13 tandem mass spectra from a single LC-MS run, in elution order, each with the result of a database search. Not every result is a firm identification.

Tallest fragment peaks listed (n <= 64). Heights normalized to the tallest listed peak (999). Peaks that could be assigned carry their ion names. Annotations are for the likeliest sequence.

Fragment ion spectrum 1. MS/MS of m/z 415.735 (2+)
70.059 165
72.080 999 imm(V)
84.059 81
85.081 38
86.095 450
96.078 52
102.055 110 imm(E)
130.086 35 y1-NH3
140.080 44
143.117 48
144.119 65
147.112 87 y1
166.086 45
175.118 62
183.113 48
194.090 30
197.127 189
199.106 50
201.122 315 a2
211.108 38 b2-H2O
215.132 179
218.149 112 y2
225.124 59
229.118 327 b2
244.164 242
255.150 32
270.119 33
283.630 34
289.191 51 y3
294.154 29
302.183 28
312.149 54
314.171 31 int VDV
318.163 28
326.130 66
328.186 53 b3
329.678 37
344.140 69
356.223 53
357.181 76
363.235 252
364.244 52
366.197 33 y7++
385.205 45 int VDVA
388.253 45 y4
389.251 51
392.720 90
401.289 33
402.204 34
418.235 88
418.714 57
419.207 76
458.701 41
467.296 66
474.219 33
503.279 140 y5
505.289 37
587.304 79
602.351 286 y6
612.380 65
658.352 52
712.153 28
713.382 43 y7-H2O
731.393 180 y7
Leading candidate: VEVDVAAK
Estimated confidence: good, 90%
Modified residues: none; Intensity explained: 45%

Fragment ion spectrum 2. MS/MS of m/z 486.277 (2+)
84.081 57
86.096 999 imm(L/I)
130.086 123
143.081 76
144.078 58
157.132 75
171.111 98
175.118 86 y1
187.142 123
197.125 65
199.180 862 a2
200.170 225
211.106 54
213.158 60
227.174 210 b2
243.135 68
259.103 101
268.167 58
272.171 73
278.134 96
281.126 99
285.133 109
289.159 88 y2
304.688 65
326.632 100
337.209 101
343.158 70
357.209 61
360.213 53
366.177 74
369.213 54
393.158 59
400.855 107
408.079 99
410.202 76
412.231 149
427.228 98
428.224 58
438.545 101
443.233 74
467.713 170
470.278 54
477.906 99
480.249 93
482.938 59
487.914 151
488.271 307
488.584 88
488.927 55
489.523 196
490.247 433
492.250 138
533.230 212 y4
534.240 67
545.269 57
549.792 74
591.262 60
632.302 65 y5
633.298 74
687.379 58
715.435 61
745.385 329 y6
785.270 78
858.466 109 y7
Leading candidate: ILLVEDNR
Estimated confidence: firm, 99%
Modified residues: none; Intensity explained: 35%; Species: Pseudomonas taiwanensis

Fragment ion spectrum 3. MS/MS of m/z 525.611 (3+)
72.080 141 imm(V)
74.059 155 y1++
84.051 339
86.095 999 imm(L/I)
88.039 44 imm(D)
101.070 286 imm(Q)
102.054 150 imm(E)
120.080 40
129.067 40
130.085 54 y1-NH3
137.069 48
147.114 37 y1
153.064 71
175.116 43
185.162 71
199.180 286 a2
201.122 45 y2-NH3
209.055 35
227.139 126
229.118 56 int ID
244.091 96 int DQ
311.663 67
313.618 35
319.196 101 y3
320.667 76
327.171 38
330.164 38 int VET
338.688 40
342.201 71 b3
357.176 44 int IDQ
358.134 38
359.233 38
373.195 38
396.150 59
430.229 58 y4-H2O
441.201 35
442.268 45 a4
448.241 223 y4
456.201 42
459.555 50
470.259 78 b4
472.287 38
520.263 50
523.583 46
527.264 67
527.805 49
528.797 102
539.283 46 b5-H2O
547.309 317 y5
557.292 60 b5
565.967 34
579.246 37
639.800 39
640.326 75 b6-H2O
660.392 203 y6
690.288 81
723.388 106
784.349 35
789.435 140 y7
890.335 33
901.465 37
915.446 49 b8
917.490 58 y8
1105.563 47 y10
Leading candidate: LIDQSTQEIVETAK
Estimated confidence: firm, 98%
Modified residues: none; Intensity explained: 65%; Species: Pseudomonas taiwanensis

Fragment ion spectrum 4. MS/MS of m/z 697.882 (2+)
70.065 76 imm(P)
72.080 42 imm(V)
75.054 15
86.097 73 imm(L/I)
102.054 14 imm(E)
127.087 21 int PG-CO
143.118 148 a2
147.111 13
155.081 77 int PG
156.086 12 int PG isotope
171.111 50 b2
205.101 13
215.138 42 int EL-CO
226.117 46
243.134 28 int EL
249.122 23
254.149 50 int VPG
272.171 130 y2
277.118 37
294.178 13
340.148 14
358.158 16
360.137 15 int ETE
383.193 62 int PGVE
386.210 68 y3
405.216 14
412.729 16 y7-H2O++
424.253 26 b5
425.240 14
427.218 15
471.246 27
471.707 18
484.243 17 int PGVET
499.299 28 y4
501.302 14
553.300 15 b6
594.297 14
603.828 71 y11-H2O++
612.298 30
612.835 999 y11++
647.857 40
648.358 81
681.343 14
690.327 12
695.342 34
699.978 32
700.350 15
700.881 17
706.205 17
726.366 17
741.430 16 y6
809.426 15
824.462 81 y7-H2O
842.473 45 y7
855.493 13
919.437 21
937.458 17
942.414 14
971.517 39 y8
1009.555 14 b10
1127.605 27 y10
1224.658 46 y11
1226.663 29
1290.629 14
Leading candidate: AVPGVETELLNPR
Estimated confidence: firm, 99%
Modified residues: none; Intensity explained: 76%; Species: Pseudomonas taiwanensis

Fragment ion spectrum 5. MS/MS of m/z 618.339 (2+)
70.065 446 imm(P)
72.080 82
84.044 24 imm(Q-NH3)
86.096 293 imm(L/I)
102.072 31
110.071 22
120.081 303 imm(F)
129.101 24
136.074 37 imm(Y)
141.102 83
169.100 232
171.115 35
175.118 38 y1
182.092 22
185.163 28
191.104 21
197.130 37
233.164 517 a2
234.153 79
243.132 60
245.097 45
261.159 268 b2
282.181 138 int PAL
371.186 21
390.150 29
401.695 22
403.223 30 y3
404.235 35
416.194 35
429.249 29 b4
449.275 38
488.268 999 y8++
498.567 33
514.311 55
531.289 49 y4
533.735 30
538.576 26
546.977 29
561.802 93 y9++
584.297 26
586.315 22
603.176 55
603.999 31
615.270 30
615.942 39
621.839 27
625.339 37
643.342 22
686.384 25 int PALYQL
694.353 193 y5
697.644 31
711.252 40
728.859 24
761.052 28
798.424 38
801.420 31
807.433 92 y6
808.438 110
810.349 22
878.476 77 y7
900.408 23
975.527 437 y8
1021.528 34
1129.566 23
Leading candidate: LFPALYQLDR
Estimated confidence: firm, 99%
Modified residues: none; Intensity explained: 69%; Species: Pseudomonas taiwanensis

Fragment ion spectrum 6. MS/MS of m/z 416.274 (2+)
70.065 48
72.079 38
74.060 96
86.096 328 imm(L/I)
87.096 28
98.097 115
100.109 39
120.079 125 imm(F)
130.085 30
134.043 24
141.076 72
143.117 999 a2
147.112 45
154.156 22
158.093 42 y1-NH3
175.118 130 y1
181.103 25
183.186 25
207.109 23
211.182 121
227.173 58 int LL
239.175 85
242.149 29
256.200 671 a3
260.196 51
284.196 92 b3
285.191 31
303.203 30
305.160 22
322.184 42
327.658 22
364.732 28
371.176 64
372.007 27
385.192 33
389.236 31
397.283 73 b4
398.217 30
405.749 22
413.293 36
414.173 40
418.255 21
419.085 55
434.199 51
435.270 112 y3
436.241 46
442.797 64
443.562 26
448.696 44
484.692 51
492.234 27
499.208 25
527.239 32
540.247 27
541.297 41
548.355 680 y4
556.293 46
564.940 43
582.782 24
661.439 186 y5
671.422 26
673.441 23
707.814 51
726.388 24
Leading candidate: GLLIFLR
Estimated confidence: fair, 75%

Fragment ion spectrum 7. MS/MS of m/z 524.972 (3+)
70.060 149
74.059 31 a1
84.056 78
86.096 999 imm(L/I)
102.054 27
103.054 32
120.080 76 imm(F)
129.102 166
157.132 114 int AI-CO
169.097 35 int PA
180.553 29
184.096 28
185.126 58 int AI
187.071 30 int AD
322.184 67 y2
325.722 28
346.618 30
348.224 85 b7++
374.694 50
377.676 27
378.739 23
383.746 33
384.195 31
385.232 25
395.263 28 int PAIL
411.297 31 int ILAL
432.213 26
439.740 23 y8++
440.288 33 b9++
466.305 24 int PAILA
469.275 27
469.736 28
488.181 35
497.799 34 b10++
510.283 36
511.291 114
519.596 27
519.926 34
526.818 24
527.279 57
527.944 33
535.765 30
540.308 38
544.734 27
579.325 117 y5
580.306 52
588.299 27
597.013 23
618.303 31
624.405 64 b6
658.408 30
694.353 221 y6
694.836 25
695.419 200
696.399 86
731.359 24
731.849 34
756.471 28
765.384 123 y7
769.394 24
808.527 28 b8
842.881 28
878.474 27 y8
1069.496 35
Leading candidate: TKPAILALADGSIFR
Estimated confidence: good, 90%
Modified residues: none; Intensity explained: 54%; Species: Pseudomonas taiwanensis

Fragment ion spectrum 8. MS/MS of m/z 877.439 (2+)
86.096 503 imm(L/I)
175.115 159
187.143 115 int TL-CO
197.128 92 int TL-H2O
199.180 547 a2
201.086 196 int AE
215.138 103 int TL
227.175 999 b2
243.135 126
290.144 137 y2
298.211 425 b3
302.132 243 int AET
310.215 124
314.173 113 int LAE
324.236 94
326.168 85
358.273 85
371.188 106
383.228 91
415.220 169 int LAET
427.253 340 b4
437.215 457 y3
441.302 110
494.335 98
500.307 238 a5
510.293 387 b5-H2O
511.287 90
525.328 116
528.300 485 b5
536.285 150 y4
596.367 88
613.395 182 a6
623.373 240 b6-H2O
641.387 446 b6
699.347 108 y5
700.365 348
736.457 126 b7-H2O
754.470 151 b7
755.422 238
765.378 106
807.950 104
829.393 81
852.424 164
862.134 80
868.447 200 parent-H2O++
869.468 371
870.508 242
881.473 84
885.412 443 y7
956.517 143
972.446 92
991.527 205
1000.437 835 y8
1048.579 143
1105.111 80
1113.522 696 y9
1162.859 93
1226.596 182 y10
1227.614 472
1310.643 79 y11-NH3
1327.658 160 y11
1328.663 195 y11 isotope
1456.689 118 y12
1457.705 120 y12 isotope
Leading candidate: LLAETLLDGEYVFDR
Estimated confidence: good, 90%
Modified residues: none; Intensity explained: 69%; Species: Pseudomonas taiwanensis

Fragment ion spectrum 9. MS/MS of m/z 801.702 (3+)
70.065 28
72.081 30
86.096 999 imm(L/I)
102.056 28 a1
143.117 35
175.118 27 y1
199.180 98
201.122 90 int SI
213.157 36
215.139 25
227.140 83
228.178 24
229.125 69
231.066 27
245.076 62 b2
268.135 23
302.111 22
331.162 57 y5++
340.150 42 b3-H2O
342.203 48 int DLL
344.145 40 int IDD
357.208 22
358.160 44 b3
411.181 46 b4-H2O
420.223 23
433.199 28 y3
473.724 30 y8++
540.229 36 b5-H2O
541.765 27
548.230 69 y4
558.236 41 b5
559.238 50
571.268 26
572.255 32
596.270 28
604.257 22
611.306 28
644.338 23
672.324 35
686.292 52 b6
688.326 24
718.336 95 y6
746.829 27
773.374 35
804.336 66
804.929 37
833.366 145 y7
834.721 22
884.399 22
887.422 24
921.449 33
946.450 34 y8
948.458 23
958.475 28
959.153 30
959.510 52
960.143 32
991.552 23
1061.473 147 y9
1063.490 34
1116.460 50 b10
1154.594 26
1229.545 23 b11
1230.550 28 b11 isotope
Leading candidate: EDLAEQSIDDLLDIDGIDEER
Estimated confidence: firm, 99%
Modified residues: none; Intensity explained: 63%; Species: Pseudomonas taiwanensis

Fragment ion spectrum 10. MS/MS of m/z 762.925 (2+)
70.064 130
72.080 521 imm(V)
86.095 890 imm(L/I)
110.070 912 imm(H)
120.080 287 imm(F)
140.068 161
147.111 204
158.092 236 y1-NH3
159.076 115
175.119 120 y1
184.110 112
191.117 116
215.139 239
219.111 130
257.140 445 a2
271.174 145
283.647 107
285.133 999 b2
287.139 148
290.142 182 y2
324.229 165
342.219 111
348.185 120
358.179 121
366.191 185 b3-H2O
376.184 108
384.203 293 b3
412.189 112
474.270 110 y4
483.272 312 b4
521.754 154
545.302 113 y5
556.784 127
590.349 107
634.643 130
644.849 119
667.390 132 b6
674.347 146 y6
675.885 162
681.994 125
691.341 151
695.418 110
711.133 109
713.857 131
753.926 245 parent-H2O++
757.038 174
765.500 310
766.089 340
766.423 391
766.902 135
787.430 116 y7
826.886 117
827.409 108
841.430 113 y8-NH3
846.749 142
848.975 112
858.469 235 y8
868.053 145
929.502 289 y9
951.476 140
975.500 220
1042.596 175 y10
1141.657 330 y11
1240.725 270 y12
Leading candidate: HFVVLAALEALADR
Estimated confidence: firm, 99%
Modified residues: none; Intensity explained: 56%; Species: Pseudomonas taiwanensis

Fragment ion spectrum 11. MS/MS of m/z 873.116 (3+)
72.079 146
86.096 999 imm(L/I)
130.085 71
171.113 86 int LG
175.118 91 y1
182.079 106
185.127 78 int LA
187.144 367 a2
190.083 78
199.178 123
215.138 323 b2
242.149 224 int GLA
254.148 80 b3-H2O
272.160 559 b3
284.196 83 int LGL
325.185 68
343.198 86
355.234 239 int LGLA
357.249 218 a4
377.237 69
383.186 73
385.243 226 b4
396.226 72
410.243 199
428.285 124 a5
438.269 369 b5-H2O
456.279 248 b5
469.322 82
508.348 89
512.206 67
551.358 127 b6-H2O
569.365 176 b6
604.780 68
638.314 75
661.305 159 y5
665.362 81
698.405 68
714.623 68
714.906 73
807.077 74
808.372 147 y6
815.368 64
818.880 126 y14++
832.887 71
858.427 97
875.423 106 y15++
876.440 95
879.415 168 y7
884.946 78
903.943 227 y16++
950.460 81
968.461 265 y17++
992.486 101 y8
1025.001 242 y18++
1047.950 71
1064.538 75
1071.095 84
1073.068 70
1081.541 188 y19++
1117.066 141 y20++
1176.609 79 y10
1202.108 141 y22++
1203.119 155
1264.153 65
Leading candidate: TLGLALLEGLSDEEALLAFGEHYR
Estimated confidence: firm, 99%
Modified residues: none; Intensity explained: 70%; Species: Pseudomonas taiwanensis

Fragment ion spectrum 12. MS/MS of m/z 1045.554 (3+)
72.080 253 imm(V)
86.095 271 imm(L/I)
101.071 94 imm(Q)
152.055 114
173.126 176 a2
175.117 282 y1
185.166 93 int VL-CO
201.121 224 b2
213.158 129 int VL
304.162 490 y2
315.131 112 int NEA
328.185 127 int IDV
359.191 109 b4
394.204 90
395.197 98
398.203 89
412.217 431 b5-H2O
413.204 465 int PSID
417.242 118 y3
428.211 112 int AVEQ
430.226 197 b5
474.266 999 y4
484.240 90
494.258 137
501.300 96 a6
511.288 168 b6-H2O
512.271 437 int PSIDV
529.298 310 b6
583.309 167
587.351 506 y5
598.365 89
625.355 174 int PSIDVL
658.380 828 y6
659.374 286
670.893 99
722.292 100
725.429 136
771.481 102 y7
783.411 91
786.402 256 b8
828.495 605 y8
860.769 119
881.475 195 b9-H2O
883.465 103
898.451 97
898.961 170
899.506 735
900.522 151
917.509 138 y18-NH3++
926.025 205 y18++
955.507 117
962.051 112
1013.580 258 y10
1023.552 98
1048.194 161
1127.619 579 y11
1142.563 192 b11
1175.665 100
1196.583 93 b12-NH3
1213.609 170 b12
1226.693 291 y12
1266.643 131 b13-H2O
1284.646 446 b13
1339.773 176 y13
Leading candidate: SIASAVEQINEAAPSIDVLVNNAGLALGIER
Estimated confidence: firm, 99%
Modified residues: none; Intensity explained: 76%; Species: Pseudomonas taiwanensis

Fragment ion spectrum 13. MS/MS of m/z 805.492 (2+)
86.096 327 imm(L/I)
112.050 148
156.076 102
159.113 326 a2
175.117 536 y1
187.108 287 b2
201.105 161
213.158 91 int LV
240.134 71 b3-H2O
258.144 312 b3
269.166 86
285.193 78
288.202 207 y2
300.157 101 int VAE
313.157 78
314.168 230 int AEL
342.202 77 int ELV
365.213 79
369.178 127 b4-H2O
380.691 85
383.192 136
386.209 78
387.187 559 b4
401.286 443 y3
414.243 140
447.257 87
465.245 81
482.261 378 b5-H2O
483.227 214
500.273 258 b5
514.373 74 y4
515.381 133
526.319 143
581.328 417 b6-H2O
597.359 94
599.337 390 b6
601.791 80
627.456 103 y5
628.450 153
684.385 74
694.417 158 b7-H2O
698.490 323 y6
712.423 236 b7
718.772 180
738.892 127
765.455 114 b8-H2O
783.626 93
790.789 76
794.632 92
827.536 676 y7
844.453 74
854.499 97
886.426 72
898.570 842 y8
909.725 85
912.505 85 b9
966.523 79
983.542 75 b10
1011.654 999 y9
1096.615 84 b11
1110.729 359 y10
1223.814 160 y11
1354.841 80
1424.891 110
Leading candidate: SVAELVLAEAILLLR
Estimated confidence: firm, 99%
Modified residues: none; Intensity explained: 74%; Species: Pseudomonas taiwanensis

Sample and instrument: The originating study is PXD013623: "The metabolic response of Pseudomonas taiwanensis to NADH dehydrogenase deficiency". This one is from Pseudomonas taiwanensis. The study tests whether the three respiratory-chain NADH dehydrogenases of the obligate aerobe Pseudomonas taiwanensis are essential, and how knocking out their genes affects physiology and metabolism. Proteomes of wild type and knockout strains were sampled at early, mid and late exponential growth. The sample: strain: VLB120; material: cells. Cleavage enzyme: trypsin. The measurements were made on 6550 iFunnel Q-TOF LC/MS.